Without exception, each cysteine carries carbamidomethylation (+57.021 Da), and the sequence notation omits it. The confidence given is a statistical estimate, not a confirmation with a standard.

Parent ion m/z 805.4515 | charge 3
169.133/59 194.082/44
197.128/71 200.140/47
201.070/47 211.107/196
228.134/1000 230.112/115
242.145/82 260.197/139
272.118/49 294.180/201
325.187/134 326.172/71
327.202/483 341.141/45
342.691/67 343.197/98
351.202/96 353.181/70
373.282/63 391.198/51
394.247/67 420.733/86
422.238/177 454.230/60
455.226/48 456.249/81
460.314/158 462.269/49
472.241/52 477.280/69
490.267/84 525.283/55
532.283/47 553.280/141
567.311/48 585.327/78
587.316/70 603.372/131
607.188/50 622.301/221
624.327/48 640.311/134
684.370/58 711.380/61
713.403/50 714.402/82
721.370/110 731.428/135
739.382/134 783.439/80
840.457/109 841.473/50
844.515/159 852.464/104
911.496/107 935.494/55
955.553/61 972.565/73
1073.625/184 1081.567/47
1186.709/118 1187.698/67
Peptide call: VQVYPPVGAMSVLTQLQE[+14.0157]SLLK
Probability correct: 0.90
PTMs: methylation on E18 | Chemical formula: C110H184N26O32S | Monoisotopic mass: 2413.3291 Da | Precursor mass error: +1.5 ppm | Backbone bonds with an ion: 17 of 21 | Taxon: Mus musculus
Explained peaks: 169.133 [internal PV-CO]; 197.128 [internal PV]; 200.140 [a2]; 211.107 [b2-NH3]; 228.134 [b2]; 230.112 [internal TQ]; 260.197 [y2]; 294.180 [internal PPV]; 325.187 [internal PVGA]; 327.202 [b3]; 343.197 [internal LTQ]; 351.202 [internal PPVG]; 373.282 [y3]; 391.198 [internal QVY]; 422.238 [internal PPVGA]; 460.314 [y4]; 462.269 [a4]; 472.241 [internal LQE[+14.0157]S]; 490.267 [b4]; 553.280 [internal PPVGAM]; 587.316 [b5]; 603.372 [y5]; 684.370 [b6]; 714.402 [y6-NH3]; 731.428 [y6]; 783.439 [b7]; 840.457 [b8]; 844.515 [y7]; 911.496 [b9]; 955.553 [y8-NH3]; 972.565 [y8]; 1073.625 [y9]; 1186.709 [y10]

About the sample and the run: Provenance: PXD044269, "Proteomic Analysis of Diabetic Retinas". Source organism: Mus musculus. Experimental condition: strain: C57BL/6J; material: retina; extract: global proteome (no glycan enrichment). Enzyme used for proteolysis: trypsin. The measurements used LTQ Orbitrap Velos as the mass spectrometer and HCD for fragmentation.